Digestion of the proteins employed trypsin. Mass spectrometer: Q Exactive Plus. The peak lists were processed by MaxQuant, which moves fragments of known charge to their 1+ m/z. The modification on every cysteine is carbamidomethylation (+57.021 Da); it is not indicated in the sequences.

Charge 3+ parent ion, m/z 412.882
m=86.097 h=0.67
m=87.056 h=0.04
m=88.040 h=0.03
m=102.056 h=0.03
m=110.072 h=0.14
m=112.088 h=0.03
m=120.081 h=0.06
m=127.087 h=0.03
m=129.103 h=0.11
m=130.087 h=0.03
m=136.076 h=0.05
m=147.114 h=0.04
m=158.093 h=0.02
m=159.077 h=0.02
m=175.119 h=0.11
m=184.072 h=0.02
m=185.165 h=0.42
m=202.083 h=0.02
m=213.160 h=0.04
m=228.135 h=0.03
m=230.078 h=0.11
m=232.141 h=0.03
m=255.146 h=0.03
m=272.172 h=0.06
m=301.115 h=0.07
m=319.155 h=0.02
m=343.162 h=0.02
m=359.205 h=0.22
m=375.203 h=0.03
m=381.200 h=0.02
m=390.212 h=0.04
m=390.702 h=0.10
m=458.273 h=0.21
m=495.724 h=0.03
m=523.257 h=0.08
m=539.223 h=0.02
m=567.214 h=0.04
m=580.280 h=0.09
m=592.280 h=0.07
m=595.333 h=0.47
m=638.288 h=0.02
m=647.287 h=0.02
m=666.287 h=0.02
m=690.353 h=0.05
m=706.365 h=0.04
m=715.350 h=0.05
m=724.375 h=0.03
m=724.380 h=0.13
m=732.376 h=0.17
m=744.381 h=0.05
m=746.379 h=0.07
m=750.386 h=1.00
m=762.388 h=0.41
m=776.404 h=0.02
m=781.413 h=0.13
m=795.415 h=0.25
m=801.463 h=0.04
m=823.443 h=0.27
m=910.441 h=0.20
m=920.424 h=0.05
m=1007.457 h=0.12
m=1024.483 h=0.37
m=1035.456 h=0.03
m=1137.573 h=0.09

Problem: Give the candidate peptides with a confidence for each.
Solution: VINDAEHVSPR, probability 0.99

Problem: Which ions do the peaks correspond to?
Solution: L/I immonium = 86.097, N immonium = 87.056, D immonium = 88.040, E immonium = 102.056, H immonium = 110.072, R-NH3 immonium = 112.088, y1-NH3 = 158.093, y1 = 175.119, a2 = 185.165, int. ND-CO = 202.083, b2 = 213.160, int. IN = 228.135, int. ND = 230.078, y2-NH3 = 255.146, y2 = 272.172, int. NDA = 301.115, int. IND = 343.162, y3 = 359.205, y4 = 458.273, b10-NH3++ = 523.257, y5 = 595.333, y6-H2O = 706.365, y6 = 724.375, y7 = 795.415, y8 = 910.441, y9-NH3 = 1007.457, y9 = 1024.483, y10 = 1137.573

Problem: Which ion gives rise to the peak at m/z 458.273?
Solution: m/z 458.273 = y4; the last 4 residues (VSPR), charge 1+.